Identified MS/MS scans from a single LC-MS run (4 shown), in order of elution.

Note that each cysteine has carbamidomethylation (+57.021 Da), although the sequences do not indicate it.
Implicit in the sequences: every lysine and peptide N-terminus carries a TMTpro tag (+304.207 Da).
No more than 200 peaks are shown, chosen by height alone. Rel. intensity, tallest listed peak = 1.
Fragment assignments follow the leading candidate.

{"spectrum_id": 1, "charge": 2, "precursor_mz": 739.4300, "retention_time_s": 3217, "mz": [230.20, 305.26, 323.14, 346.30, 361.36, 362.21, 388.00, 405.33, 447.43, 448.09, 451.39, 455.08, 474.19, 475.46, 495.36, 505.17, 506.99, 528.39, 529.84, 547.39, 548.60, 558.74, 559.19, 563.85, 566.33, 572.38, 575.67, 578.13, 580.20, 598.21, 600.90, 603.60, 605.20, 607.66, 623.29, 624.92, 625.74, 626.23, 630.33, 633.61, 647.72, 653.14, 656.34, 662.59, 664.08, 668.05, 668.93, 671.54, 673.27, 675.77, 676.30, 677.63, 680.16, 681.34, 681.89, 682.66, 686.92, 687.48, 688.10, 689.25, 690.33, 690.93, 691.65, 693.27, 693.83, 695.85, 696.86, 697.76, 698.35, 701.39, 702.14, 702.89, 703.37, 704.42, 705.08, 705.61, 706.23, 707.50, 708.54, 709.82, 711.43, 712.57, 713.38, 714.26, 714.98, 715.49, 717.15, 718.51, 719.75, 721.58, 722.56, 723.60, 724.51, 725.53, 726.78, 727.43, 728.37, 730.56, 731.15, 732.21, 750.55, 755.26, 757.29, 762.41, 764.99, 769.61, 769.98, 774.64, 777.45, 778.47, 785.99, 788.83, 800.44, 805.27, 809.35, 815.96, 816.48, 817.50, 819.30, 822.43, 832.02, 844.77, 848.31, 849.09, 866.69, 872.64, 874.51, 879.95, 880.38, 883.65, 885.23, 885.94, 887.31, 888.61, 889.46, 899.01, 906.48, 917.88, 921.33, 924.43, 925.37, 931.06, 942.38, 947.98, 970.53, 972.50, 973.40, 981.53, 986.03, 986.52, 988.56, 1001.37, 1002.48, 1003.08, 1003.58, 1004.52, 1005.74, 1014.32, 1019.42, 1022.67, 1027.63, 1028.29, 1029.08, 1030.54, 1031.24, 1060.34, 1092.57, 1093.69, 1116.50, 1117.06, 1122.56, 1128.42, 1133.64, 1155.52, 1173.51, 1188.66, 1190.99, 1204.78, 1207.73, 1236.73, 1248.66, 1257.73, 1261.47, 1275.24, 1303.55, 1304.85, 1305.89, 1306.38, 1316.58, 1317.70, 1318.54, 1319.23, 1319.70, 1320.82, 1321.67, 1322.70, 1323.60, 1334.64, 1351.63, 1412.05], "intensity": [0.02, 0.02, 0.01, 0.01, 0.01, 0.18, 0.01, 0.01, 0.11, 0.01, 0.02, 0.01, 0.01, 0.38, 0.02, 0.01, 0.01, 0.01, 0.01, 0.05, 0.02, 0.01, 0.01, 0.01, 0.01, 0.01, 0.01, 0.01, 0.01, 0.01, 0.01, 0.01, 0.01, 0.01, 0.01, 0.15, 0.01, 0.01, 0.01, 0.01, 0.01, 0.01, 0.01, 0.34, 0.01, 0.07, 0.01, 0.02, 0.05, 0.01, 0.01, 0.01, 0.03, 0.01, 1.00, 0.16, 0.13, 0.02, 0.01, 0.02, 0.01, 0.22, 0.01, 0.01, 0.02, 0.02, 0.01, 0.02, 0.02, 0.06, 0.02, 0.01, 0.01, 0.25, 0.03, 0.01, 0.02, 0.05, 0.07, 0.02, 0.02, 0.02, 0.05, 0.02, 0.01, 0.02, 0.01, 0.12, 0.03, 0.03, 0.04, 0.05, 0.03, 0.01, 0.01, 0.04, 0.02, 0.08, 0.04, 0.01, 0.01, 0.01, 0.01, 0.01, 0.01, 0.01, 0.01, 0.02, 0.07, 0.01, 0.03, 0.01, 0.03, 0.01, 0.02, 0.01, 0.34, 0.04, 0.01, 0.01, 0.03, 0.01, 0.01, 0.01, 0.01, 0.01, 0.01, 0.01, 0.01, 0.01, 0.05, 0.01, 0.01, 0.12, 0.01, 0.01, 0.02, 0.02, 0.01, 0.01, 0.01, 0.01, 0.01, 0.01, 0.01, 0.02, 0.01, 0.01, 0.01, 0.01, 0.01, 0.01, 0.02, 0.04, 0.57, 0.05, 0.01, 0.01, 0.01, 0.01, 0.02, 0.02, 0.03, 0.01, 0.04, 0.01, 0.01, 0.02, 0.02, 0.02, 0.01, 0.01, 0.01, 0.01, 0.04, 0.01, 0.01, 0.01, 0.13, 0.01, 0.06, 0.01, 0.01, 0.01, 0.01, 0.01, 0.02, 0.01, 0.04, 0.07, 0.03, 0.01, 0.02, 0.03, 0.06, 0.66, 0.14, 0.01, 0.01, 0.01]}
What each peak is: 662.59 -> y3, 777.45 -> y4, 1003.58 -> y6, 362.21 -> b1, 475.46 -> b2, 701.39 -> b4, 816.48 -> b5, 1248.66 -> b6, 624.92 -> b6^2, 681.89 -> b7^2, 888.61 -> y5-18, 447.43 -> a2, 730.56 -> prec-18^2, 778.47 -> y4 isotope, 817.50 -> b5 isotope, 889.46 -> y5-18 isotope, 1004.52 -> y6 isotope
First choice: GIPEDKNP
Confidence: high
Mass error: +1.4 ppm; Cleavage: one end was not made by the enzyme

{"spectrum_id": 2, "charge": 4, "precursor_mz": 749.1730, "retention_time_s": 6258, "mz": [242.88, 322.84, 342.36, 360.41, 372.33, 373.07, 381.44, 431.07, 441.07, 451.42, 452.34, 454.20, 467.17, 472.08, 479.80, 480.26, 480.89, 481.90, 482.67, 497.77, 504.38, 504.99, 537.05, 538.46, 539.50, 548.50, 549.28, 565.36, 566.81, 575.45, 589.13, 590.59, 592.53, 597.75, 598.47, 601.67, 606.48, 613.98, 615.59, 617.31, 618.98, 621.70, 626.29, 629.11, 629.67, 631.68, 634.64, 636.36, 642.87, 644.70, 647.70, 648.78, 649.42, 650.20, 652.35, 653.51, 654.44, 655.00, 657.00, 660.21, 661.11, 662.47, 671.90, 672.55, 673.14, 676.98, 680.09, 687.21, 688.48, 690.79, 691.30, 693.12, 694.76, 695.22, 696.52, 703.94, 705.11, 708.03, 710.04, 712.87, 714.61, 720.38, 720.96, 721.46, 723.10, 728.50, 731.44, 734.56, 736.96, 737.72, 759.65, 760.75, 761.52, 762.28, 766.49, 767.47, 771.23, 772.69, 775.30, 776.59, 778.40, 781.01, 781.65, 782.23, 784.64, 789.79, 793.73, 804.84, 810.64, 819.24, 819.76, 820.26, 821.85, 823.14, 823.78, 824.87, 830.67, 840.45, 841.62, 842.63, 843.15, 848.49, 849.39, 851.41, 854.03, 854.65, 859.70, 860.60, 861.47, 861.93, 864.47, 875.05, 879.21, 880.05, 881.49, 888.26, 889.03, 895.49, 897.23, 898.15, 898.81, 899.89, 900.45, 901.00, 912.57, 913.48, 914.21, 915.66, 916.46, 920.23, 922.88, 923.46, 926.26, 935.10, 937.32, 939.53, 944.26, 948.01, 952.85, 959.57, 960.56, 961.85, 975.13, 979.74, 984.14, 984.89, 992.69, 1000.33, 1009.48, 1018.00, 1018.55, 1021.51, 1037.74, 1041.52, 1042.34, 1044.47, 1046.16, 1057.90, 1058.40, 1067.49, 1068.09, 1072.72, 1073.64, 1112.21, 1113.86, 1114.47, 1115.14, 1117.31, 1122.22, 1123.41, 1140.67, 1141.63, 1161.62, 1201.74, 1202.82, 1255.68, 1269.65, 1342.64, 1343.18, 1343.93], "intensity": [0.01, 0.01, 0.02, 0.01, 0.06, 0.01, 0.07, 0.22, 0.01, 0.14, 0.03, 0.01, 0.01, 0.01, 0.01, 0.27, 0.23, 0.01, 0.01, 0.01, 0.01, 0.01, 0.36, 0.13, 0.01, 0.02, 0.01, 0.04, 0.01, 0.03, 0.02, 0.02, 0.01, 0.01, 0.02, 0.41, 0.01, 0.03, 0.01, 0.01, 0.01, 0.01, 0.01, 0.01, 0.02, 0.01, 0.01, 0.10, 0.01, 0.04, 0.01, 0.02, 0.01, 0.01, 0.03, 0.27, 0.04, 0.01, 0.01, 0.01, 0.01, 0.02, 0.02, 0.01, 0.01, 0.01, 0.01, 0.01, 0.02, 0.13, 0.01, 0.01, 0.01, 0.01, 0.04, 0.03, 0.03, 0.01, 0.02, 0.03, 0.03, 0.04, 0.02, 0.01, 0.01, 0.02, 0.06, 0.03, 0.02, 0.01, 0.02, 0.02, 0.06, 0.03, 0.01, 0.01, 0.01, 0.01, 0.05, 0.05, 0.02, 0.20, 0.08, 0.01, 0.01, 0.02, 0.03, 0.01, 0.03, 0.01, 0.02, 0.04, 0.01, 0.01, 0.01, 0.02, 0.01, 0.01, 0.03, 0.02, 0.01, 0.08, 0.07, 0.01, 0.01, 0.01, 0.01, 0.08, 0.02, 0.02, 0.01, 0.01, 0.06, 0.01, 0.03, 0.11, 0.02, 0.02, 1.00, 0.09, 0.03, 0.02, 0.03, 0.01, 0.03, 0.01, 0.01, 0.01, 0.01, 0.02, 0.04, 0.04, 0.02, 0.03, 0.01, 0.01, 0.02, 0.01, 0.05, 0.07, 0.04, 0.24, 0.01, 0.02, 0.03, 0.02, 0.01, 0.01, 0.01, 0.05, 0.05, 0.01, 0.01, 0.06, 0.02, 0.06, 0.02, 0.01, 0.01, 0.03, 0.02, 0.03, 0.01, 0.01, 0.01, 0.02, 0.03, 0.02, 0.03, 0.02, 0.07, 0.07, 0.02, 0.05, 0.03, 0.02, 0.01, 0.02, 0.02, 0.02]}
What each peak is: 451.42 -> y1, 538.46 -> y2, 653.51 -> y3, 881.49 -> y5, 897.23 -> y14^2, 961.85 -> y15^2, 575.45 -> b3, 761.52 -> b5, 860.60 -> b6, 431.07 -> b6^2, 959.57 -> b7, 1072.72 -> b8, 537.05 -> b8^2, 601.67 -> b9^2, 636.36 -> y3-17, 734.56 -> y4-18, 888.26 -> y14-18^2, 452.34 -> y1 isotope, 539.50 -> y2 isotope, 654.44 -> y3 isotope, 861.47 -> b6 isotope, 960.56 -> b7 isotope, 1073.64 -> b8 isotope
First choice: AQASVVVLEPGTIQTSVQEVN(deam)SK
Confidence: fairly high
Mass error: +1.7 ppm; Protein: Basigin (Bsg, P18572)

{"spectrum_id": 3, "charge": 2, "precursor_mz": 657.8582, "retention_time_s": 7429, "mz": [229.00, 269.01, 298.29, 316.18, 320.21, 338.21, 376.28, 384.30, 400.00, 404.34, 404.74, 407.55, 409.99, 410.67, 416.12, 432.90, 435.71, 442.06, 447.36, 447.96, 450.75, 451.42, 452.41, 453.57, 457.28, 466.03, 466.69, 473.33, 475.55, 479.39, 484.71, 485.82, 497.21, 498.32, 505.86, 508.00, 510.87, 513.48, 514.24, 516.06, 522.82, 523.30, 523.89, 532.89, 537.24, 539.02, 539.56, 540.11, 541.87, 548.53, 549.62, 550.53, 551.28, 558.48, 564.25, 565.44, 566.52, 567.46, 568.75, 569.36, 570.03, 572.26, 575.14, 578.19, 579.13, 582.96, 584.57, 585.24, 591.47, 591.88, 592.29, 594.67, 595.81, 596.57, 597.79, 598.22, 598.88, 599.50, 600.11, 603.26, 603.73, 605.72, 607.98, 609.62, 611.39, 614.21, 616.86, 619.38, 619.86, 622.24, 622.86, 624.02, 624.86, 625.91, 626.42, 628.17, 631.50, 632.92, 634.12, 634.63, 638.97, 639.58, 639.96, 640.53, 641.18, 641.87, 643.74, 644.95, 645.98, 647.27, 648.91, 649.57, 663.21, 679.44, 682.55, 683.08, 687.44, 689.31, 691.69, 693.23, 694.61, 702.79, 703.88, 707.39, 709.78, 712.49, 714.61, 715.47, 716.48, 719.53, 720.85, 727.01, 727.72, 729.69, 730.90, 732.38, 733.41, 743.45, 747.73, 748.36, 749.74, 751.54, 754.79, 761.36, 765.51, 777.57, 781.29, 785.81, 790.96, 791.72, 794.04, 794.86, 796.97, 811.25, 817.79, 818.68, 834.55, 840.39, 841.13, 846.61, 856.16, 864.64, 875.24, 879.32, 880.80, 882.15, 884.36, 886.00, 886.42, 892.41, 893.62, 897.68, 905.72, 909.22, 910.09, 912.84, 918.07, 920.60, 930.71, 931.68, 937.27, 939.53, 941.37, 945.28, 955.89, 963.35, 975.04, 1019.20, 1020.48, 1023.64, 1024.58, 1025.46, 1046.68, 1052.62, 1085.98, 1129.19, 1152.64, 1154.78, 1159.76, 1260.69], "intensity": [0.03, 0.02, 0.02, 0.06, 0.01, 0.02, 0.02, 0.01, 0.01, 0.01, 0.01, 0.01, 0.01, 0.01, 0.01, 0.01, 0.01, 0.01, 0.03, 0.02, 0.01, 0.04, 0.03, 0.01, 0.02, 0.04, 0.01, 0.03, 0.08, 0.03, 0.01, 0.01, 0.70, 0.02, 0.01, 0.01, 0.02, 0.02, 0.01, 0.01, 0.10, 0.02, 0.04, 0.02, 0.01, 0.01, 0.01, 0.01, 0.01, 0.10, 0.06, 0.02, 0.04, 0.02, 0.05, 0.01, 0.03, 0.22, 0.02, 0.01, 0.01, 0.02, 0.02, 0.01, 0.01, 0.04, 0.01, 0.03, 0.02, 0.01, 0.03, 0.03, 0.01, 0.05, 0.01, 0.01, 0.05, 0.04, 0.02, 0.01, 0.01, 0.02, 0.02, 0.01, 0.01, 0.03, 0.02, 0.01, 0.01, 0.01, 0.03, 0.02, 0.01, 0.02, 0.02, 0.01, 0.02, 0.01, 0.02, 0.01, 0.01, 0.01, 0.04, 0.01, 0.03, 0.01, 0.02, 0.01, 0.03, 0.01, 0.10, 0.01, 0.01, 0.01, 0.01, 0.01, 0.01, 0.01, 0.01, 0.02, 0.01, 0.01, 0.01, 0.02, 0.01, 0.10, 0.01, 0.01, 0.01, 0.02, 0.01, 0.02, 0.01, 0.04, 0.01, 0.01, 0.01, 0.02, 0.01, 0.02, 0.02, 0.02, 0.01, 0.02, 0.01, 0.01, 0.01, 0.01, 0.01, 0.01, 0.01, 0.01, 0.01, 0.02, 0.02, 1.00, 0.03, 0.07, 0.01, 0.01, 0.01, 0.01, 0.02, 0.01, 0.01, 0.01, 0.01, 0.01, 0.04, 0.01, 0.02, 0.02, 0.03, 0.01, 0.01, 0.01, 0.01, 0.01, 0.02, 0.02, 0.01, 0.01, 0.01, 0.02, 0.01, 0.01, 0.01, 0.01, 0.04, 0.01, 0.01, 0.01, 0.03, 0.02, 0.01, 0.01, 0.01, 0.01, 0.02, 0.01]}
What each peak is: 497.21 -> y4, 596.57 -> y5, 743.45 -> y6, 376.28 -> b1, 475.55 -> b2, 818.68 -> b5, 1046.68 -> b7, 479.39 -> y4-18, 447.36 -> a2, 648.91 -> prec-18^2, 498.32 -> y4 isotope
First choice: AVPFVPMSY
Confidence: high
Mass error: +0.3 ppm; Protein: General transcription factor 3C polypeptide 1 (Gtf3c1, Q8K284); Cleavage: one end was not made by the enzyme

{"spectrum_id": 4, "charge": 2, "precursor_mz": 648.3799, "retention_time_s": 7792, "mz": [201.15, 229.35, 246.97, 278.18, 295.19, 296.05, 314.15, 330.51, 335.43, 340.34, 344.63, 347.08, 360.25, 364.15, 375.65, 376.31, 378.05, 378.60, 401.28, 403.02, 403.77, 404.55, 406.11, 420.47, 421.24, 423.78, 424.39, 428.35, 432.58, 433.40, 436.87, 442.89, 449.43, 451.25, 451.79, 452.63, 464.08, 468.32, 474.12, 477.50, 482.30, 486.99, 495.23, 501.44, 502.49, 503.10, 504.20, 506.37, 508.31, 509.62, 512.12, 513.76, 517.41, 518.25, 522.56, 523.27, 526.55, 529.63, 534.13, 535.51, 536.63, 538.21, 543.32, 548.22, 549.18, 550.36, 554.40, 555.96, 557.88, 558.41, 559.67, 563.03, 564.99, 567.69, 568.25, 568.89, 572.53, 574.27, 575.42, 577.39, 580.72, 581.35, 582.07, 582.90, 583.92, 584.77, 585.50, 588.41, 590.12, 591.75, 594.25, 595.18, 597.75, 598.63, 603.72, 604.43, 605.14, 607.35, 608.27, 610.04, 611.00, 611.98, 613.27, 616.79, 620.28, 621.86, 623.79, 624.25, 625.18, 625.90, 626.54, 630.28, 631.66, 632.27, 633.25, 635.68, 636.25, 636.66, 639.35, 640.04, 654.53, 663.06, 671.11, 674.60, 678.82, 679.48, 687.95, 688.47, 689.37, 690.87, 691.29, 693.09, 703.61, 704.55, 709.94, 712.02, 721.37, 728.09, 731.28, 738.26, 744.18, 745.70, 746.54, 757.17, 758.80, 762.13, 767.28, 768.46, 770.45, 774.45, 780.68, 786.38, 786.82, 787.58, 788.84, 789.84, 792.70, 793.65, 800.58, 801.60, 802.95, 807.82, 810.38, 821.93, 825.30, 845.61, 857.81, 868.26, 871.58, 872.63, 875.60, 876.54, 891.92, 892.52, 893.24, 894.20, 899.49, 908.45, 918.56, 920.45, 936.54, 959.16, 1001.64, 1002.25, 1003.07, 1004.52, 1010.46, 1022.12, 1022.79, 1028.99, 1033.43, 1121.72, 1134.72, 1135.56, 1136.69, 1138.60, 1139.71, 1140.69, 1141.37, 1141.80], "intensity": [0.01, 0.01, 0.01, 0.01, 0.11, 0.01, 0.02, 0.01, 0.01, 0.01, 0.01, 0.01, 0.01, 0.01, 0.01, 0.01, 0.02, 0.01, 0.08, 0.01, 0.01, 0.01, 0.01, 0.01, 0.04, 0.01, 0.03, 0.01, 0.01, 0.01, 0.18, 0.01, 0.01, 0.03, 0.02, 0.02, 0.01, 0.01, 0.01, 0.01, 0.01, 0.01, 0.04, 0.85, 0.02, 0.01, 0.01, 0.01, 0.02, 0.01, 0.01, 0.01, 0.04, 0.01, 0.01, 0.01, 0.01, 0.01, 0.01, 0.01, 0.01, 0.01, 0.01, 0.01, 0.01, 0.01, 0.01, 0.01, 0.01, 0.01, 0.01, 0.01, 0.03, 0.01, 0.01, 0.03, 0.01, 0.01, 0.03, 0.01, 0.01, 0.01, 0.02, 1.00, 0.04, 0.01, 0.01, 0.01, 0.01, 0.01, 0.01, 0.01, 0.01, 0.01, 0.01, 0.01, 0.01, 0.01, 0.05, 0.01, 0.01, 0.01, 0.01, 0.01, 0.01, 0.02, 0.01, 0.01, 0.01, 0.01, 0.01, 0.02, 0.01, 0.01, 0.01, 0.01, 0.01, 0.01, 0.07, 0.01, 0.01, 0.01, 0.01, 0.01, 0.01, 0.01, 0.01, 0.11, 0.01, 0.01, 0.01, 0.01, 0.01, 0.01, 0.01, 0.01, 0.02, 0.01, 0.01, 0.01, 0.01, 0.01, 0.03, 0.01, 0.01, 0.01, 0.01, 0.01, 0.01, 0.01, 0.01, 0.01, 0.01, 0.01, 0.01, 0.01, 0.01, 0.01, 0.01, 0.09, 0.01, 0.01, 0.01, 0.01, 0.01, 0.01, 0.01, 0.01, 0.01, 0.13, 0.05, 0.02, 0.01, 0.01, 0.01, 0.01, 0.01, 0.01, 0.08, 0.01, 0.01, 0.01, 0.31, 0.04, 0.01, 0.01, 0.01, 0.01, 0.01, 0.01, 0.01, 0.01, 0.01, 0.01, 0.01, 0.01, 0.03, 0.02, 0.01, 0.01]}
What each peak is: 295.19 -> y2, 424.39 -> y3, 495.23 -> y4, 608.27 -> y5, 575.42 -> b3, 688.47 -> b4, 801.60 -> b5, 872.63 -> b6, 1001.64 -> b7, 639.35 -> prec-18^2, 689.37 -> b4 isotope
First choice: AQAILAEYL
Confidence: high
Mass error: -0.4 ppm; Protein: Rhodopsin kinase GRK1 (Grk1, Q9WVL4); Cleavage: one end was not made by the enzyme

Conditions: Species sampled: Mus musculus. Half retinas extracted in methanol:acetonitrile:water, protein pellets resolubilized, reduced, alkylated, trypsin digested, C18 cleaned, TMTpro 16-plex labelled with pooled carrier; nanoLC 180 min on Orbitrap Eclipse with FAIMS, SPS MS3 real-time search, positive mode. Sample details: material: retina; mixed conditions: nine mouse strains at 4, 12 and 18 months, both sexes, plus pooled carrier channel. The proteins were cleaved with trypsin. Acquisition details: instrument Orbitrap Eclipse, fragmentation CID. The fragment scans are low resolution (about ±0.5 m/z).